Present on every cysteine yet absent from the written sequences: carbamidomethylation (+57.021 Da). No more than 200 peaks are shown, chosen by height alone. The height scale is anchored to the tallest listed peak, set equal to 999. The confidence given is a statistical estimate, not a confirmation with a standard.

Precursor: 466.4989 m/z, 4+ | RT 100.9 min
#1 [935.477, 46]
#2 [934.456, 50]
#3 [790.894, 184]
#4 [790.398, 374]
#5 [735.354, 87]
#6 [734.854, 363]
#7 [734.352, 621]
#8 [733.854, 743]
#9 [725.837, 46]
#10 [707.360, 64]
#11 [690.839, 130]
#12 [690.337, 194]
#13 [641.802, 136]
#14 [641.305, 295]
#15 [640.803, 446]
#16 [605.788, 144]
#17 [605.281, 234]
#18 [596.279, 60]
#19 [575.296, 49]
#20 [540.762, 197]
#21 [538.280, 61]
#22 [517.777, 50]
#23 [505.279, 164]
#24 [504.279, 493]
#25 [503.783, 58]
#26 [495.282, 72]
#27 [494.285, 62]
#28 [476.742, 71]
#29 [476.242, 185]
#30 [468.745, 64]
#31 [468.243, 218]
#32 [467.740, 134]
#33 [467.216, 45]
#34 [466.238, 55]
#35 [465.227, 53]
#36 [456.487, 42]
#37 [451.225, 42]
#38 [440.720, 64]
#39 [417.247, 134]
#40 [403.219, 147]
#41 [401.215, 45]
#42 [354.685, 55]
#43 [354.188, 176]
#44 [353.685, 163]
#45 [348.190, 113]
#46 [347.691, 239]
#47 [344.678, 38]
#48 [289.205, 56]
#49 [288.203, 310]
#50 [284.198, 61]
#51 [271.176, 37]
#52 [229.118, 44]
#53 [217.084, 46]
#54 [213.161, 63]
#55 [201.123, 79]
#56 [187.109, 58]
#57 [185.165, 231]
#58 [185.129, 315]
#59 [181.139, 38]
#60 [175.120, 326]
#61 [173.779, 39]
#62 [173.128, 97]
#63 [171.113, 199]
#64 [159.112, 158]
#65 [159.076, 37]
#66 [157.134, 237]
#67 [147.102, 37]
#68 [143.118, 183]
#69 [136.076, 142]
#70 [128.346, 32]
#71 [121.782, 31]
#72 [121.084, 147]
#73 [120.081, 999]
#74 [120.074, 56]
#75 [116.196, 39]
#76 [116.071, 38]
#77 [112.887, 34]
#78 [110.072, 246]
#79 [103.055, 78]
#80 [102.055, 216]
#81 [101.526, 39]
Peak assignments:
175.120: y1 +R
401.215: y3 +PE
538.280: y4 +H
347.691: y5++ +R
440.720: y7++ +AD
476.242: y8++ +A
540.762: y9++ +E
605.281: y10++ +E
640.803: y11++ +A
690.337: y12++ +V
733.854: y13++ +S
790.398: y14++ +L
185.129: b2 +IA
284.198: b3 +V
934.456: y8-NH3
596.279: y10-H2O++
157.134: a2
143.118: internal AV-CO
159.112: internal SV-CO
171.113: internal AV
173.128: internal LS-CO
185.165: internal VL-CO
187.109: internal SV
201.123: internal LS
213.161: internal VL
102.055: E immonium
110.072: H immonium
348.190: y5++ isotope
476.742: y8++ isotope
605.788: y10++ isotope
641.305: y11++ isotope
641.802: y11++ 2nd isotope
690.839: y12++ isotope
734.352: y13++ isotope
734.854: y13++ 2nd isotope
735.354: y13++ 3rd isotope
790.894: y14++ isotope
Peptide matches:
1. IAVLSVAEEAADRHPER	very strong
Elemental formula: C79H131N25O27
Precursor mass error: +1.0 ppm
Intensity explained: 61%
Backbone bonds with an ion: 13 of 16
Precursor neutral mass: 1861.966 Da
Order not shown by the fragments: I1-A2, A11-D12, P15-E16

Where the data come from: Source organism: Homo sapiens. The sample: material: cultured cells; method: SILAC triplex (light, medium, heavy), Q Exactive HCD DDA; mixed cell types: embryonic stem cells, embryonic stem cell-derived MSC, bone marrow-derived MSC; extract: nuclear protein fraction; fraction: 3. Fragmented by HCD.